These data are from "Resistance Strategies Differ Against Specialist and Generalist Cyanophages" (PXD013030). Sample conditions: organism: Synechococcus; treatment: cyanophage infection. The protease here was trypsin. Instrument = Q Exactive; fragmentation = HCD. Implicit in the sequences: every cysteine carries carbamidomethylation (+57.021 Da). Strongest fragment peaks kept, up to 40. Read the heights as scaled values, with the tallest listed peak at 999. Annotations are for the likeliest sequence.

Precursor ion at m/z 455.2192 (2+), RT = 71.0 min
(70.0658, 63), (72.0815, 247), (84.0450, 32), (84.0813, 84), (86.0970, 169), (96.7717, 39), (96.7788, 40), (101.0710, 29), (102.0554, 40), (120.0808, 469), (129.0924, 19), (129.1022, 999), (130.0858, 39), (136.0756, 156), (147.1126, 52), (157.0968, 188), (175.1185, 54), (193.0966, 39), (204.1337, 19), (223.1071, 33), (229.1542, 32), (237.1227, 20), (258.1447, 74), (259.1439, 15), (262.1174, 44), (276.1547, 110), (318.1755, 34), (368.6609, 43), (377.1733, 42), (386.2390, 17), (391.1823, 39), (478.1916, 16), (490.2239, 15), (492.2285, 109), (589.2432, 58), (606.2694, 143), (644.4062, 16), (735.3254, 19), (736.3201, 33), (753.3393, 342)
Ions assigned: y(1) +K 147.1126 | y(2) +E 276.1547 | y(3) +D 391.1823 | y(4) +T 492.2285 | y(5) +N 606.2694 | y(6) +F 753.3393 | y(6)^2+ 377.1733 | b(2) +GV 157.0968 | y(1)-NH3 130.0858 | y(2)-H2O 258.1447 | y(5)-NH3 589.2432 | y(6)-H2O 735.3254 | y(6)-NH3 736.3201 | y(6)-NH3^2+ 368.6609 | a(2) 129.1022 | internal FN 262.1174 | internal FNTD 478.1916 | Imm-V 72.0815 | Imm-E-H2O 84.0450 | Imm-K-NH3 84.0813 | Imm-E 102.0554 | Imm-F 120.0808
Sequences that fit:
1) GVFNTDEK	0.99
Modifications: none
Formula: C39H60N10O15
Calculated monoisotopic mass: 908.4240 Da
Precursor error: -0.1 ppm
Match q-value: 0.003
Neutral mass: 908.424 Da
Termini: one end was not made by the enzyme